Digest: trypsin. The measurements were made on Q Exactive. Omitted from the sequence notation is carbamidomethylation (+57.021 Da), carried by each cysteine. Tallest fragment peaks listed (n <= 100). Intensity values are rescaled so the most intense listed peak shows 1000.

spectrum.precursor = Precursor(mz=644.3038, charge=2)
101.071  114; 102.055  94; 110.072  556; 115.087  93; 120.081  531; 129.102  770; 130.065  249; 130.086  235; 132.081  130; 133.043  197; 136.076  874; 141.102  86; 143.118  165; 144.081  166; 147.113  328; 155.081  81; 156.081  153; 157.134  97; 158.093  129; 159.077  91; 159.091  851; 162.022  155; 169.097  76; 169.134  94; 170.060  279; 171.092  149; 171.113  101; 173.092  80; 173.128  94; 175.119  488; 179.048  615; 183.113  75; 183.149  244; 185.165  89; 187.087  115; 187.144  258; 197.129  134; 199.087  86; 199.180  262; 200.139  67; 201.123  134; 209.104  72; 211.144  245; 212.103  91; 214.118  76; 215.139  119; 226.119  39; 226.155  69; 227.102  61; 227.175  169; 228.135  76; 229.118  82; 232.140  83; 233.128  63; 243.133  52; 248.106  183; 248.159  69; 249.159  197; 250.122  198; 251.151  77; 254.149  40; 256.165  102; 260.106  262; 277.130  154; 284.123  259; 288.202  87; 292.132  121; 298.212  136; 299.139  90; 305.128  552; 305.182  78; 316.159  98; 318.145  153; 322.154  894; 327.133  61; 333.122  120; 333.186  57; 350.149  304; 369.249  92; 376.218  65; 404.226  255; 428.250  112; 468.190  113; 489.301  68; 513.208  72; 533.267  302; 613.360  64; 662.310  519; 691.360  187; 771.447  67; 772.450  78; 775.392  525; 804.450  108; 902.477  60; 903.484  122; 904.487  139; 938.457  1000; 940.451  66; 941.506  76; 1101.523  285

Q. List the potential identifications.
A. WYYLEEATGR
Probability: 0.99

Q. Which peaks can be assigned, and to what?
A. imm E at 102.055, imm Y at 136.076, y1-NH3 at 158.093, imm W at 159.091, y1 at 175.119, y2 at 232.140, y3-NH3 at 316.159, a2 at 322.154, y3 at 333.186, b2 at 350.149, y4 at 404.226, b3 at 513.208, y5 at 533.267, y6 at 662.310, y7 at 775.392, y8 at 938.457, y9 at 1101.523